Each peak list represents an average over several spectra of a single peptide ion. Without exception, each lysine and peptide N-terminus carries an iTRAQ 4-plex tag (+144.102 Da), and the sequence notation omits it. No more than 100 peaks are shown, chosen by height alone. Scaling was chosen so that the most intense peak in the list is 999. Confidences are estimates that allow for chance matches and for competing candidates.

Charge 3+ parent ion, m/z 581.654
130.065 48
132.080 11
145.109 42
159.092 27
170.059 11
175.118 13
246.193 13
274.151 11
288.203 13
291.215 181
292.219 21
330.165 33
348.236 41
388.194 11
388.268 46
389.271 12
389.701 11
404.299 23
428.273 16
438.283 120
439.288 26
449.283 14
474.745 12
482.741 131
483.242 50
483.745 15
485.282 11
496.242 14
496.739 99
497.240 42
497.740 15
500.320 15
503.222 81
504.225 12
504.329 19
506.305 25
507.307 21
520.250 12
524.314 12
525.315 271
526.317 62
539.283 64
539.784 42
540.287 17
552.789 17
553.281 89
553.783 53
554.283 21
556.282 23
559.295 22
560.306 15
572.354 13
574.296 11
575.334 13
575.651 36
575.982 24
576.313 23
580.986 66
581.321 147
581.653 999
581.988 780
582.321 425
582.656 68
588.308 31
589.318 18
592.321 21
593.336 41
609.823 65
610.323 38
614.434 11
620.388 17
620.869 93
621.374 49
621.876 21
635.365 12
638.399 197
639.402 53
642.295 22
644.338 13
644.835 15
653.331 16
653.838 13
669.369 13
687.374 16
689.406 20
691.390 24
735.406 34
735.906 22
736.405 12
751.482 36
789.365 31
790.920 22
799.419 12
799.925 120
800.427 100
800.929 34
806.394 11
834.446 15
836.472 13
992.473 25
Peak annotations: y1 +K = 291.215, y2 +F = 438.283, y3 +S = 525.315, y4 +L = 638.399, y5 +I = 751.482, y8++ +RFW = 620.869, y10++ +ND = 735.406, b1 +E = 274.151, b2 +N = 388.194, b3 +D = 503.222, b4++ +R = 330.165, b5 +F = 806.394, b6 +W = 992.473, b6++ = 496.739, b7++ +I = 553.281, b8++ +L = 609.823, y3-H2O = 507.307, y4-H2O = 620.388, b4-NH3 = 642.295, b5-NH3 = 789.365, b9-H2O++ = 644.338, parent-H2O+++ = 575.651, parent+++ = 581.653, imm W = 159.092, cleaved tag = 145.109, y1 iso1 = 292.219, y2 iso1 = 439.288, b6++ iso1 = 497.240, b6++ iso2 = 497.740, b3 iso1 = 504.225, y3 iso1 = 526.317, b7++ iso1 = 553.783, b7++ iso2 = 554.283, parent-H2O+++ iso1 = 575.982, parent-H2O+++ iso2 = 576.313, parent+++ iso1 = 581.988, parent+++ iso2 = 582.321, parent+++ iso3 = 582.656, b8++ iso1 = 610.323, y8++ iso1 = 621.374, y8++ iso2 = 621.876, y4 iso1 = 639.402, b9-H2O++ iso1 = 644.835, y10++ iso1 = 735.906, y10++ iso2 = 736.405
Best candidate: ENDRFWILSFK
Probability correct: 99%
Modifications: only the fixed ones; Chemical formula: C77[13C]6H123N19[15N]2O20; Calculated monoisotopic mass: 1741.9395 Da; Residues whose order the peaks leave open: none

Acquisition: The sample originates from Plasmodium falciparum. Note that fragmentation was by HCD.